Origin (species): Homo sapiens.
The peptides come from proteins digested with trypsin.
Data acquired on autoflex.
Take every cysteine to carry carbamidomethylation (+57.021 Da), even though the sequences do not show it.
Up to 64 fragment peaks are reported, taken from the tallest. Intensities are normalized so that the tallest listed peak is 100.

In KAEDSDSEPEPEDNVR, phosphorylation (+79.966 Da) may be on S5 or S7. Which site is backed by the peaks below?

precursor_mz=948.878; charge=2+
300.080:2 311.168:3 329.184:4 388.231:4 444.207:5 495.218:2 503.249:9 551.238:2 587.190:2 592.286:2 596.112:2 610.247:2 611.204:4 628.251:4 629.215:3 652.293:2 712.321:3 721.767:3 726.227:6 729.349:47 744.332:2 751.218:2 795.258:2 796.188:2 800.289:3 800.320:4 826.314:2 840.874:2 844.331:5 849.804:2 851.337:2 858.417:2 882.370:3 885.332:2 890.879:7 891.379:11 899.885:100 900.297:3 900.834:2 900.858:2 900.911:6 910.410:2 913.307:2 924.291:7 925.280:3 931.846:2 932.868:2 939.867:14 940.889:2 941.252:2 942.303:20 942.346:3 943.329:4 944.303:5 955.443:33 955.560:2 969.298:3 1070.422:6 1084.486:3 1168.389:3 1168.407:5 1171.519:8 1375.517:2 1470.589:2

The fragment evidence, b5 at 611.204, b6 at 726.227 and y10 at 1171.519, agrees with S5 but not with S7. It sits on S5: KAEDS(ph)DSEPEPEDNVR.

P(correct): 99%
Fragment assignments: 899.89 is parent-H3PO4++, 729.35 is y6, 955.44 is y8, 942.30 is b8, 939.87 is parent-H2O++, 503.25 is y4, 1171.52 is y10, 924.29 is b8-H2O, 726.23 is b6, 1070.42 is b10-H3PO4, 1168.41 is b10, 444.21 is b4, 844.33 is b8-H3PO4, 628.25 is b6-H3PO4, 329.18 is b3, 611.20 is b5, 388.23 is y3, 800.32 is y14-H3PO4++, 1084.49 is y9, 311.17 is b3-H2O, 712.32 is y6-NH3, 925.28 is b8-NH3, 795.26 is b7-H2O, 1470.59 is y13-H3PO4